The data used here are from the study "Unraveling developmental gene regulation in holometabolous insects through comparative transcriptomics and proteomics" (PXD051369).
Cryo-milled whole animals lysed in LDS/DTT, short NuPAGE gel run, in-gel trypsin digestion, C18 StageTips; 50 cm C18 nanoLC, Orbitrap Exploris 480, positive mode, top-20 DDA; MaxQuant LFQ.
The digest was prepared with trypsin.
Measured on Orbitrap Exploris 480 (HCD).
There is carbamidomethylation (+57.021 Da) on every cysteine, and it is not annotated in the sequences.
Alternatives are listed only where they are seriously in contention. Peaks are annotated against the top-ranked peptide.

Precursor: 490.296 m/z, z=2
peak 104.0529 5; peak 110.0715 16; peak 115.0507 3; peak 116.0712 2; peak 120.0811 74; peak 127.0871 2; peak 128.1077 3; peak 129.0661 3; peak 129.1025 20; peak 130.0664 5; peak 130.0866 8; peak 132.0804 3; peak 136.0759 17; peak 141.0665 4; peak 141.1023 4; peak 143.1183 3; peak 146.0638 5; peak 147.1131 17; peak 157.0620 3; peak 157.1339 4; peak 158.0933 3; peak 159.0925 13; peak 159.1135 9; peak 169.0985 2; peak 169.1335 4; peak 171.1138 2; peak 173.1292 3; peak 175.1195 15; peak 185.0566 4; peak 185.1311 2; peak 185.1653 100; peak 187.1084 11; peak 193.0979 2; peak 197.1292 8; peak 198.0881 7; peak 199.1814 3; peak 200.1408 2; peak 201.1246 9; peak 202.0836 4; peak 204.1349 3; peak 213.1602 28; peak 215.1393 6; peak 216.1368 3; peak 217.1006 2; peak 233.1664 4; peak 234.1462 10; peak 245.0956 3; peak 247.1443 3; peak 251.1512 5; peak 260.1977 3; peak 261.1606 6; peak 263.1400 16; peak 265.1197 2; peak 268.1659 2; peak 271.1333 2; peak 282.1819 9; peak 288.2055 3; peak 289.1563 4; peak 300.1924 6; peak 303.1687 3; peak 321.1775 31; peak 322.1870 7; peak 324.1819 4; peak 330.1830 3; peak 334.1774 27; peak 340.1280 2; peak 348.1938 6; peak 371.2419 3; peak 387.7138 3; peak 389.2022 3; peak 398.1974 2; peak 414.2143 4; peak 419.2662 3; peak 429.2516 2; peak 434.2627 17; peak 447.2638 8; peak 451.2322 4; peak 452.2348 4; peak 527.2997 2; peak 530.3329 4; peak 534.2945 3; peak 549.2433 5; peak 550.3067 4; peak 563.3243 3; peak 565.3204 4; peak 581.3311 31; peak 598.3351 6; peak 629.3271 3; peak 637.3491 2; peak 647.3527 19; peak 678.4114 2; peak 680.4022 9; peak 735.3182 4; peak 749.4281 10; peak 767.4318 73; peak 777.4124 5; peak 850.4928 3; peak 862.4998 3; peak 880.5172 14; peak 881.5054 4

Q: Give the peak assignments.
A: imm F (120.0811), y1-H2O (129.1025), y1-NH3 (130.0866), y1 (147.1131), SV-CO internal (159.1135), SV-H2O internal (169.0985), LS-CO internal (173.1292), a2 (185.1653), SV internal (187.1084), LS internal (201.1246), b2 (213.1602), y2-H2O (216.1368), FL-CO internal (233.1664), y2 (234.1462), VF internal (247.1443), FL internal (261.1606), b3-H2O (282.1819), b3 (300.1924), y3-H2O (303.1687), y3 (321.1775), FLS-H2O internal (330.1830), SVF internal (334.1774), FLS internal (348.1938), y4 (434.2627), LSVF internal (447.2638), y5-H2O (563.3243), y5 (581.3311), y6 (680.4022), y7-H2O (749.4281), y7 (767.4318), y8-H2O (862.4998), y8 (880.5172)

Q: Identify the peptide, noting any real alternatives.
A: VLSVFLSSK
Confidence: 0.99
Runners-up: none found

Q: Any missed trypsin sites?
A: No site was missed.

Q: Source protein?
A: Presequence protease, mitochondrial (A0A8R2R3P3), residues 856 to 864.